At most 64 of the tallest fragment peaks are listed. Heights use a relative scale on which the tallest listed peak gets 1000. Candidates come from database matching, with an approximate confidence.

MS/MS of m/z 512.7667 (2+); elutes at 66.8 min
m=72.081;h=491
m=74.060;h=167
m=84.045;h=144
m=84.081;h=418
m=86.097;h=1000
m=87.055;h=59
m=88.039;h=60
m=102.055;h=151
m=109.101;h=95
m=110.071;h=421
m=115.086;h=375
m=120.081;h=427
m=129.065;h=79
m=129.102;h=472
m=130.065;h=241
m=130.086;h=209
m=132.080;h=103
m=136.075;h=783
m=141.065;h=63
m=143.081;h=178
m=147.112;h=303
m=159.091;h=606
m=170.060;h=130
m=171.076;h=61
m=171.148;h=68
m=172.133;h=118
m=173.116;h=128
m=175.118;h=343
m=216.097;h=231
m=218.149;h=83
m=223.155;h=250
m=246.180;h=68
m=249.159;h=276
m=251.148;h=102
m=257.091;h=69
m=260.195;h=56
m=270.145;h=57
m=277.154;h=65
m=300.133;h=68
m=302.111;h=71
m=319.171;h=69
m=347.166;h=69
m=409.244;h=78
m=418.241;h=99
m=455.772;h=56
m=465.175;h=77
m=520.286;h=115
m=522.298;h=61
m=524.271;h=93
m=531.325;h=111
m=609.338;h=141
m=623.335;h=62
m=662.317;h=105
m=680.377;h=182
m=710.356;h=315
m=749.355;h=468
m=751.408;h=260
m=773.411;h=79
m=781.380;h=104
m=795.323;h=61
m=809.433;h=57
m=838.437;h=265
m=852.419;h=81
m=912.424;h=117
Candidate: TNVSTDFLK
Estimated probability: 0.98
Monoisotopic mass: 1023.5237 Da
Share of listed intensity explained: 36%
Cleavages seen: 6 of 8
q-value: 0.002
From protein: MYO1 (MEDL_23864, A0A8S3RKM6)
Protein's organism: Mytilus edulis
Observed mass: 1023.519 Da
Residues whose order the peaks leave open: T1-N2, D6-F7
Interpreted peaks:
72.08	imm(V)
74.06	a1+
84.08	imm(K-NH3)
86.10	imm(L/I)
87.06	imm(N)
88.04	imm(D)
120.08	imm(F)
129.10	y1-H2O+
130.09	y1-NH3+
147.11	y1+
216.10	b2+
260.20	y2+
522.30	y4+
623.34	y5+
710.36	y6+
809.43	y7+

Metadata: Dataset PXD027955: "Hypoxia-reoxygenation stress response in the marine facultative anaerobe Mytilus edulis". The sample comes from Mytilus edulis. Sample details: material: digestive gland mitochondria; extract: phosphoprotein enrichment; treatment: hypoxia-reoxygenation (10 min anoxia, 15 min reoxygenation). The protein sample was treated with trypsin for digestion. The mass spectrometer was Q Exactive.